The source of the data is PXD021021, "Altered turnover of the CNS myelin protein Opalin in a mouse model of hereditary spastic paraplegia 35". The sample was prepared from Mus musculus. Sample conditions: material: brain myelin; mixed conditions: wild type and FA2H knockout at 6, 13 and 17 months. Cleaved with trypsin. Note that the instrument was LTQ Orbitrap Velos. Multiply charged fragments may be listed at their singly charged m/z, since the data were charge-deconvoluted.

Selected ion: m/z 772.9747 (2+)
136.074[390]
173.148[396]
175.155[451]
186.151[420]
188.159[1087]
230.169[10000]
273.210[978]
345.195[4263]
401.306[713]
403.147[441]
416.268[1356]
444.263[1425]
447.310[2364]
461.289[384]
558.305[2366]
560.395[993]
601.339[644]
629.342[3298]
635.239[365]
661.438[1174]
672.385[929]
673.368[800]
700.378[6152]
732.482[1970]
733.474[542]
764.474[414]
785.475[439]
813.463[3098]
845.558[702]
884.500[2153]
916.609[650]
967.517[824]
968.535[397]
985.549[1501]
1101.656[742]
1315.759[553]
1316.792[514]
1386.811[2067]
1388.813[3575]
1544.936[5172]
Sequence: (+229.16)-DVNAAIAAIK(+229.16)T (confident, 99%)
Modified residues: a TMT 6/10/11-plex tag on the N-terminus and a TMT 6/10/11-plex tag on K10
Monoisotopic mass: 1543.9339 Da
Precursor mass error: +0.6 ppm
Matched intensity: 66%
Bonds covered: 7 of 10
Precursor neutral mass: 1543.935 Da
Peptide ends: one end was not made by the enzyme
Fragment assignments: 230.169 = tag ion, 345.195 = b1, 416.268 = a2, 444.263 = b2, 558.305 = b3, 629.342 = b4, 661.438 = y4, 672.385 = a5, 700.378 = b5, 732.482 = y5, 813.463 = b6, 845.558 = y6, 884.500 = b7, 1544.936 = parent